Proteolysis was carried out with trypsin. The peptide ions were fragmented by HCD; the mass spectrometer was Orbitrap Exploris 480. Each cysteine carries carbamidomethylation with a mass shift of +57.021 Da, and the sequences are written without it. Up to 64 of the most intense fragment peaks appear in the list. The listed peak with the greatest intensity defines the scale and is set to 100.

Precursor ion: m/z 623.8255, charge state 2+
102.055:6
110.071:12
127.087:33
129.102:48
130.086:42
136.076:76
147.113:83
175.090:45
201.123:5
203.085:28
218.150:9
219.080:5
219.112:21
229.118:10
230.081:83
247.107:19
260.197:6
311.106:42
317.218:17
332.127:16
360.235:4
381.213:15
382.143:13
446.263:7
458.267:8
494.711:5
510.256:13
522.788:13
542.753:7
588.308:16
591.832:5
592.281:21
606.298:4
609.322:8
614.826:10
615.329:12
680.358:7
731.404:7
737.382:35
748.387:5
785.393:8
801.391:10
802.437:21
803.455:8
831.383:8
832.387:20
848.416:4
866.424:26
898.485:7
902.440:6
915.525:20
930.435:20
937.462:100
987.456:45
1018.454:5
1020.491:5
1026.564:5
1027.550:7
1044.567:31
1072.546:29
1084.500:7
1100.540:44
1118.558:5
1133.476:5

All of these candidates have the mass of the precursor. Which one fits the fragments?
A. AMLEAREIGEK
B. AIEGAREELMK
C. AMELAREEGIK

C, that is, AMELAREEGIK. Count of matched b and y ions: 10 for A, 3 for B and 17 for C.

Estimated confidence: high
Annotated peaks:
* 147.11 = y1
* 260.20 = y2
* 317.22 = y3
* 446.26 = y4
* 731.40 = y6
* 802.44 = y7
* 915.53 = y8
* 458.27 = y8^2+
* 1044.57 = y9
* 522.79 = y9^2+
* 588.31 = y10^2+
* 203.09 = b2
* 332.13 = b3
* 801.39 = b7
* 930.44 = b8
* 987.46 = b9
* 1100.54 = b10
* 129.10 = y1-H2O
* 130.09 = y1-NH3
* 1026.56 = y9-H2O
* 1027.55 = y9-NH3
* 175.09 = a2
* 902.44 = a8
* 1072.55 = a10
* 614.83 = precursor-H2O^2+
* 102.06 = Imm-E
* 615.33 = precursor-H2O^2+ iso1
Looks chimeric with: YM[+15.9949]AEGAVEYAK [z=2] - y2 218.15, b2 311.11, y3 381.21, b3 382.14, y4 510.26, y5 609.32, y6 680.36, y7 737.38, y8 866.42, y9 937.46, y10 1084.50